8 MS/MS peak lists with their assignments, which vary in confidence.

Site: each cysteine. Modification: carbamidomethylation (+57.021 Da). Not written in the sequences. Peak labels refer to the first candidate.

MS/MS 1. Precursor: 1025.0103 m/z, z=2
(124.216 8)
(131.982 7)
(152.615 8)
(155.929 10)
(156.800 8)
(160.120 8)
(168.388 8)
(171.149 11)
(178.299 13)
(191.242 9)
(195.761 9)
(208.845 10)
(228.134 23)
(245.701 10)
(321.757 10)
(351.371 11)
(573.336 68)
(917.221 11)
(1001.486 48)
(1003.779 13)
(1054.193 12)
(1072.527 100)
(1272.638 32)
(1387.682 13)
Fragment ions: y5 at 573.336; y9 at 1001.486; y10 at 1072.527; y12 at 1272.638; int NI at 228.134
Leading candidate: GYNIESLTVAPTDDPTLSR, probability 0.60 / something unlisted, probability 0.40
Observed mass: 2048.006 Da

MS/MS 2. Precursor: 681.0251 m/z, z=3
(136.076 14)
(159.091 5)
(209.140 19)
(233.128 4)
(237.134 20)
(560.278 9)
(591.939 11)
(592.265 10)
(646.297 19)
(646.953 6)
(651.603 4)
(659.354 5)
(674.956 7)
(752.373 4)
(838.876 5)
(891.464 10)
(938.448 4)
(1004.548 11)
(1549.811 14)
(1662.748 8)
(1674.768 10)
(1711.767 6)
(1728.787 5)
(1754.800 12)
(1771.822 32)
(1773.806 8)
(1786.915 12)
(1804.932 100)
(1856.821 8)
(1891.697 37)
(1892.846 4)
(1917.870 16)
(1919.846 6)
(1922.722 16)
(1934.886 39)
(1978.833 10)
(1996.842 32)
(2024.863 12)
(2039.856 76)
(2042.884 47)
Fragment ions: y8 at 891.464; y9 at 1004.548; y13 at 1549.811; y16 at 1804.932; b2 at 237.134; b7 at 752.373; b8 at 938.448; y16-H2O at 1786.915; a2 at 209.140; int PYWVI at 659.354; Y immonium at 136.076; W immonium at 159.091
Leading candidate: HVPGTPYWVITNTNTGRK, probability 0.90
Calculated monoisotopic mass: 2040.0541 Da
Matched intensity: 32%
Observed mass: 2040.053 Da

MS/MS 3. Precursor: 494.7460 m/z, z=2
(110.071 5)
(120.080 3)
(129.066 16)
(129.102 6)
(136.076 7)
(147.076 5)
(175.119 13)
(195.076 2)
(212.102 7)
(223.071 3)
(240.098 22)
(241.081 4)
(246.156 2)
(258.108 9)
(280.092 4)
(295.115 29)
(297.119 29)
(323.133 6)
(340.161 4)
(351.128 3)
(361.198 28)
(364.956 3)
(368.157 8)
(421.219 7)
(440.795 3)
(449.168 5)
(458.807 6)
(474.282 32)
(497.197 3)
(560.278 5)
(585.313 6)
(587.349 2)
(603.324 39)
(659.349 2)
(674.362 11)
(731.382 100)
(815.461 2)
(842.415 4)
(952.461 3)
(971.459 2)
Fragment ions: y1 at 175.119; y2 at 361.198; y3 at 474.282; y4 at 603.324; y5 at 674.362; y6 at 731.382; b2 at 258.108; y4-H2O at 585.313; y7-NH3 at 842.415; y7-H2O++ at 421.219; b2-H2O at 240.098; b2-NH3 at 241.081; b3-H2O at 297.119; b4-H2O at 368.157; b5-H2O at 497.197; int GA at 129.066
Leading candidate: EQGAELWR, probability 0.99
Calculated monoisotopic mass: 987.4774 Da
Matched intensity: 74%
Observed mass: 987.477 Da

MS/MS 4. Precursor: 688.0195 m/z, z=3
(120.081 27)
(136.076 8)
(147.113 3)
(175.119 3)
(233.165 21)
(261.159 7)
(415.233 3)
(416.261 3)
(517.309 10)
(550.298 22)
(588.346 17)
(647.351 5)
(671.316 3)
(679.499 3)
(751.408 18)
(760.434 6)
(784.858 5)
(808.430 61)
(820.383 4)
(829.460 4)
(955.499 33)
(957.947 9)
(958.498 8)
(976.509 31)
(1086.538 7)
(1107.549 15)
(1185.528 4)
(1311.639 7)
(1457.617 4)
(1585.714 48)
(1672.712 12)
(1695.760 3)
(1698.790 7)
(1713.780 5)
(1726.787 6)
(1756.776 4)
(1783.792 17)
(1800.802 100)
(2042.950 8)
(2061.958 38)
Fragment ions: y1 at 175.119; y3 at 416.261; y4 at 517.309; y5 at 588.346; y6 at 751.408; y7 at 808.430; y8 at 955.499; y9 at 1086.538; b5 at 550.298; b6 at 647.351; b7 at 760.434; b9 at 976.509; b10 at 1107.549; b12 at 1311.639; b8-H2O at 829.460; b8-H2O++ at 415.233; b9-H2O at 958.498; F immonium at 120.081; Y immonium at 136.076
Leading candidate: IHAEVPLSEMFGYATQLR, probability 0.99
Calculated monoisotopic mass: 2061.0353 Da
Matched intensity: 48%
Observed mass: 2061.037 Da

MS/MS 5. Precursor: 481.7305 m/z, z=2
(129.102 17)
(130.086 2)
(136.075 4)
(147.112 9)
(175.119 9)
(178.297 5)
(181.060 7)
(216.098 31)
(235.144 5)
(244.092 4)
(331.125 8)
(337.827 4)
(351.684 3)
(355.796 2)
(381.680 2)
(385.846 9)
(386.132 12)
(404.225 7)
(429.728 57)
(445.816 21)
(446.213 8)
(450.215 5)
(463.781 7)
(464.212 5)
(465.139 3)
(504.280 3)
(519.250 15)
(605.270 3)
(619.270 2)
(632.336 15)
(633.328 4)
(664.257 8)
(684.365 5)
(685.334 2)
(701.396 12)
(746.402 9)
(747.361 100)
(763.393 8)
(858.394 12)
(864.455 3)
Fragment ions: y1 at 175.119; y3 at 404.225; y4 at 519.250; y5 at 632.336; y6 at 747.361; b2 at 216.098; b3 at 331.125; y7-NH3 at 858.394; int QD at 244.092
Leading candidate: SQDLDQTR, probability 0.99
Calculated monoisotopic mass: 961.4465 Da
Matched intensity: 45%
Observed mass: 961.446 Da

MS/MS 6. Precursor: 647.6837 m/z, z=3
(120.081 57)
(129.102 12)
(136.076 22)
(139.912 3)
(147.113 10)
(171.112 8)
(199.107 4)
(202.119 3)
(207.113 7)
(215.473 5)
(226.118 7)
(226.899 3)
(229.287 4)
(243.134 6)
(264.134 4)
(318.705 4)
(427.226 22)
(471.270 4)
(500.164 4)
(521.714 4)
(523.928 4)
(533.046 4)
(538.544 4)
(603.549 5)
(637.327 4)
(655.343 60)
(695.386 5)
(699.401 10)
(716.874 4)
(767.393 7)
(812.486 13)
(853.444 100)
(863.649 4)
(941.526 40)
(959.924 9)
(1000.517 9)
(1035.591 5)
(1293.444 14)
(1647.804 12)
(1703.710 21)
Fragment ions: y1 at 147.113; y5 at 655.343; y7 at 853.444; y7++ at 427.226; y8 at 1000.517; b6 at 699.401; b7 at 812.486; b8 at 941.526; b8++ at 471.270; y1-H2O at 129.102; y5-H2O at 637.327; int PT-CO at 171.112; int PT at 199.107; int EL at 243.134; F immonium at 120.081; Y immonium at 136.076
Leading candidate: TKLNELLEFPTPFTYK, probability 0.90
Calculated monoisotopic mass: 1940.0295 Da
Matched intensity: 72%
Observed mass: 1940.029 Da

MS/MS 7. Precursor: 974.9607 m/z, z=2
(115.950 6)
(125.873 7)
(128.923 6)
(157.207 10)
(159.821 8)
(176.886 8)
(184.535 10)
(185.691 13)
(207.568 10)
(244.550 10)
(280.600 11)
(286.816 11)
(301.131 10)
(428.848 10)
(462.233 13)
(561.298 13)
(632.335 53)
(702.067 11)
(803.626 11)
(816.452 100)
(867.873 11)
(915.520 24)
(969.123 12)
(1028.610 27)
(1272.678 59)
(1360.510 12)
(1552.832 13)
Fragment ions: y4 at 462.233; y5 at 561.298; y6 at 632.335; y8 at 816.452; y9 at 915.520; y10 at 1028.610; y12 at 1272.678
Leading candidate: DDDPSFDELVALAVETGR, probability 0.90
Calculated monoisotopic mass: 1947.9062 Da
Matched intensity: 59%
Observed mass: 1947.907 Da

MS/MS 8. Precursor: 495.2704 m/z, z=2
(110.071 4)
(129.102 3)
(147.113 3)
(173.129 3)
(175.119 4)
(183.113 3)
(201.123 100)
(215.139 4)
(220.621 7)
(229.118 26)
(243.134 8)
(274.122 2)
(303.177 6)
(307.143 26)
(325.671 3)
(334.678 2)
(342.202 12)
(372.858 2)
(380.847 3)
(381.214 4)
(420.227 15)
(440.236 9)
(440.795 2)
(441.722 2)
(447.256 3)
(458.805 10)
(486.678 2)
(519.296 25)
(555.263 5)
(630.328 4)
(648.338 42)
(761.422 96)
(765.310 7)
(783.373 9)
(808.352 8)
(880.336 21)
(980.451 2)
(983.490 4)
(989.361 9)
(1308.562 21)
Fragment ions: y1 at 147.113; y2 at 307.143; y3 at 420.227; y4 at 519.296; y5 at 648.338; y6 at 761.422; y6++ at 381.214; b2 at 229.118; b3 at 342.202; y1-H2O at 129.102; y5-H2O at 630.328; a2 at 201.123; int LE-CO at 215.139; int LE at 243.134; int IC at 274.122
Leading candidate: DILEVICK, probability 0.99
Calculated monoisotopic mass: 988.5263 Da
Matched intensity: 71%
Observed mass: 988.526 Da

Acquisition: Proteins were subjected to digestion with trypsin. Spectra from Orbitrap Fusion Lumos. Note that fragments of known charge are reported as if singly charged.